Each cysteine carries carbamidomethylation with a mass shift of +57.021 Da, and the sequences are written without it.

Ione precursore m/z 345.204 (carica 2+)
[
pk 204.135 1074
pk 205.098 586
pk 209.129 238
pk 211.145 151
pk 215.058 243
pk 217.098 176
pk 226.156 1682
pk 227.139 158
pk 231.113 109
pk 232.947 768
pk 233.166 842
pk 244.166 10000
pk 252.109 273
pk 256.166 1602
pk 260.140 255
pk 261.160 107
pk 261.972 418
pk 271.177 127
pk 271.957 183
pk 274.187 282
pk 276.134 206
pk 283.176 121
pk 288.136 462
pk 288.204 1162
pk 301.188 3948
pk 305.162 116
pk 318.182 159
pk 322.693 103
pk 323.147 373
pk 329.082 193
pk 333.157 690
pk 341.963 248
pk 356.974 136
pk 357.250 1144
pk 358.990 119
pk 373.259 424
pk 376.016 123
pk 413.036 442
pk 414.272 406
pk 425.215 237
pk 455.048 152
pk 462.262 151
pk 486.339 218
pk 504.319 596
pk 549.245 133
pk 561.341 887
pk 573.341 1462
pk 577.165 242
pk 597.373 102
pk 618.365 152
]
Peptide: FAGGIPK (0.75)
Peak identities: 244.17 [y2] | 357.25 [y3] | 414.27 [y4] | 276.13 [b3] | 333.16 [b4] | 226.16 [y2-18] | 227.14 [y2-17] | 305.16 [a4]

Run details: The material is from Galleria mellonella. Sample conditions: material: saliva; time: larva; medium: beeswax. The peptides result from digestion with trypsin. Acquisition was done on Q Exactive HF.